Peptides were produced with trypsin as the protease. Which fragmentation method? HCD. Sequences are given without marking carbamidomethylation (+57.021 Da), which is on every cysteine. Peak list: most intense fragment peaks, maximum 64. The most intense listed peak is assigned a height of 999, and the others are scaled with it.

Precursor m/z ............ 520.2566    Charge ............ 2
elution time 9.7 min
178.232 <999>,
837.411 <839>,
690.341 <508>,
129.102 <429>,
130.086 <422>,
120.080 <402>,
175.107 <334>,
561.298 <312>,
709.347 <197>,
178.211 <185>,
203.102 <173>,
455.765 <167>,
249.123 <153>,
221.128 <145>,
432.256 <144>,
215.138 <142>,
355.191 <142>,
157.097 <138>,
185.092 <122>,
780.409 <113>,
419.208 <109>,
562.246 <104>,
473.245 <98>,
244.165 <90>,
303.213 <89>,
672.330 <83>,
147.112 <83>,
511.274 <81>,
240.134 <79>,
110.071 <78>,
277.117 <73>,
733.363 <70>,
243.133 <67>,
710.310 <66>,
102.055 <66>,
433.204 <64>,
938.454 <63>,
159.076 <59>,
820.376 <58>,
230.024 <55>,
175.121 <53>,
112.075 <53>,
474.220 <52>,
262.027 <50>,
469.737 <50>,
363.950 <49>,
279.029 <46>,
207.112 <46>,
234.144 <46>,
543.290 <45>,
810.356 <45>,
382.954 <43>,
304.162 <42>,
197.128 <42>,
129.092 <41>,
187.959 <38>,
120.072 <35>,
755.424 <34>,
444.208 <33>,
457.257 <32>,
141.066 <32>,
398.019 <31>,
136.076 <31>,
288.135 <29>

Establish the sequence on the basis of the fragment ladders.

The precursor sits at m/z 520.2566 with charge 2+, so the neutral mass is 1038.499 Da.

Beginning at water plus a proton (19.018), read the y ions from the C-terminus:
y1 147.112: +128.094 = K
y2 303.213: +156.101 = R
y3 432.256: +129.043 = E
y4 561.298: +129.042 = E
y5 690.341: +129.043 = E
y6 837.411: +147.070 = F
y7 938.454: +101.043 = T
From the final y ion to the full peptide (MH+): 101.05 = T

Matched to TTFEEERK, 1038.498 Da calc.

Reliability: 99%
Fragment matches: 102.055 [imm E], 120.080 [imm F], 129.102 [y(1)-H2O], 130.086 [y(1)-NH3], 147.112 [y(1)], 175.107 [a(2)], 185.092 [b(2)-H2O], 203.102 [b(2)], 221.128 [internal-TF-CO], 249.123 [internal-TF], 277.117 [internal-FE], 303.213 [y(2)], 419.208 [y(6)^2+], 432.256 [y(3)], 543.290 [y(4)-H2O], 561.298 [y(4)], 672.330 [y(5)-H2O], 690.341 [y(5)], 820.376 [y(6)-NH3], 837.411 [y(6)], 938.454 [y(7)]